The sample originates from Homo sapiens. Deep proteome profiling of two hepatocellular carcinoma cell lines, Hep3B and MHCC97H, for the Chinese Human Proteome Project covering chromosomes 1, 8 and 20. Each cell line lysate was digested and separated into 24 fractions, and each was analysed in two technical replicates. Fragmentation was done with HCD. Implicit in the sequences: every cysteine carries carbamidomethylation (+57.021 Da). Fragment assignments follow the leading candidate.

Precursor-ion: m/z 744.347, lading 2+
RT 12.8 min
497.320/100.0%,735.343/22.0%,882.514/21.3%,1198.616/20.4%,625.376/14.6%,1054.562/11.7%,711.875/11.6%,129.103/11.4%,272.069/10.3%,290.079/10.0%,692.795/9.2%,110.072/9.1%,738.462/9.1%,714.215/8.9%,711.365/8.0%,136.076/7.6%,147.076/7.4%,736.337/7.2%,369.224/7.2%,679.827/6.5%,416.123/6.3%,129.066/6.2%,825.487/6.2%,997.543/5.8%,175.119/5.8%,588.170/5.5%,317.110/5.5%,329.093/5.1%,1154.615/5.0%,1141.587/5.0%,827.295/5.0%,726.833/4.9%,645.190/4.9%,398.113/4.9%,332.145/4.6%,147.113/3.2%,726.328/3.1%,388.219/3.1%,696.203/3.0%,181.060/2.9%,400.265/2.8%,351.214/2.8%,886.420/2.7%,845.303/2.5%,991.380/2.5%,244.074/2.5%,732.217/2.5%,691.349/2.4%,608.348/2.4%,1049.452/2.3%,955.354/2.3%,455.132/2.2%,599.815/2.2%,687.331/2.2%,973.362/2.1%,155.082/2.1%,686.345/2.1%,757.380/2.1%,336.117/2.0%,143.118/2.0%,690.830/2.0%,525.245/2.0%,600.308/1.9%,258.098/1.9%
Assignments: 129.103 is y1-H2O | 147.113 is y1 | 272.069 is b2-H2O | 290.079 is b2 | 317.110 is internal-GSGD | 329.093 is b3-H2O | 351.214 is internal-PPR | 400.265 is y3 | 416.123 is b4-H2O | 497.320 is y4 | 588.170 is b6-H2O | 599.815 is y12^2+ | 608.348 is y5-NH3 | 625.376 is y5 | 645.190 is b7-H2O | 679.827 is y13^2+ | 735.343 is p-H2O^2+ | 738.462 is y6 | 825.487 is y7 | 845.303 is b9-H2O | 882.514 is y8 | 973.362 is b10-H2O | 991.380 is b10 | 997.543 is y9 | 1054.562 is y10 | 1141.587 is y11 | 1198.616 is y12
Ranking:
1) ECGSGDGSLQPPRK | high, 99%
PTMs: only the fixed ones
Calculated mass: 1486.6834 Da
Explained intensity: 65%
Backbone bonds with an ion: 12 of 13
Source protein: DNA-directed RNA polymerase, mitochondrial (POLRMT, O00411)
Residues: 93-106
Protein's organism: Homo sapiens
Order not fixed by the main ion series: P12-R13